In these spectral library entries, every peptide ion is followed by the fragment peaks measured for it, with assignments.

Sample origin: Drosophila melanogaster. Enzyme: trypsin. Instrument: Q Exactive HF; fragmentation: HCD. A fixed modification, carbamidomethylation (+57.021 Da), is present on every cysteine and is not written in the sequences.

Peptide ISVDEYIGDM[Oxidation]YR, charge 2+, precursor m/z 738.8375
110.072 15.6 | 136.076 37.0 "immonium Y" | 173.128 48.2 "a2" | 175.120 51.6 "y1" | 183.114 23.5 "b2-H2O"
187.107 16.4 | 197.129 33.6 | 201.123 52.9 "b2" | 214.155 37.8 | 215.140 47.6
243.134 54.9 | 245.080 24.7 | 259.091 15.8 | 372.177 15.8 | 408.142 16.5 "int DEY"
450.244 31.5 | 485.220 15.7 "y3" | 563.329 28.6 | 593.266 51.8 "y5-CH4SO" | 657.268 100.0 "y5"
676.418 15.3 | 706.349 40.1 "y6-CH4SO" | 729.880 46.9 | 747.453 25.1 | 770.348 59.5 "y6"
834.484 52.7 | 861.386 25.9 | 869.412 48.3 "y7-CH4SO" | 933.418 49.2 "y7" | 935.535 65.8
990.435 37.2 | 1062.450 30.6 "y8" | 1089.541 16.7 | 1103.525 16.9 | 1113.490 49.9 "y9-CH4SO"
1120.604 35.3 | 1177.484 46.5 "y9" | 1188.594 30.6 | 1235.626 44.1 | 1307.615 15.9
Assignment confidence: 0.99